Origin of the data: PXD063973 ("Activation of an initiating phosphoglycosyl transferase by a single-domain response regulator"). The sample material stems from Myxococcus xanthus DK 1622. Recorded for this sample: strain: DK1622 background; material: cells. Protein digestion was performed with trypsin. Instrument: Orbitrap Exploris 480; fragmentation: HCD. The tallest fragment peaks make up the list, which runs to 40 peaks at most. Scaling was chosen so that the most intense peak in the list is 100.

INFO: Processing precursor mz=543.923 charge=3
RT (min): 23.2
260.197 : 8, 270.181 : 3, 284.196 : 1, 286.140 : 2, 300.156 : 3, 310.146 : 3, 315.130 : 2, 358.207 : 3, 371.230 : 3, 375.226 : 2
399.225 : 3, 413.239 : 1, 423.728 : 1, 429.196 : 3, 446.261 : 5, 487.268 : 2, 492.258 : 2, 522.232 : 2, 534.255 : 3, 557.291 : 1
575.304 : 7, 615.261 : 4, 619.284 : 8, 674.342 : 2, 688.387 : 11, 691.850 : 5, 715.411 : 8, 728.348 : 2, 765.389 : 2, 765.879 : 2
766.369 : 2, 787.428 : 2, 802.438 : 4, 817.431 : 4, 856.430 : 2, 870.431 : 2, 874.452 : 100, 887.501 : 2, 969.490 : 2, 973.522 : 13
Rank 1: GETTYVAAAFPSAC(cam)GK (0.60)
Peak assignments:
- y5, 522.232
- y6, 619.284
- y6++, 310.146
- y7, 766.369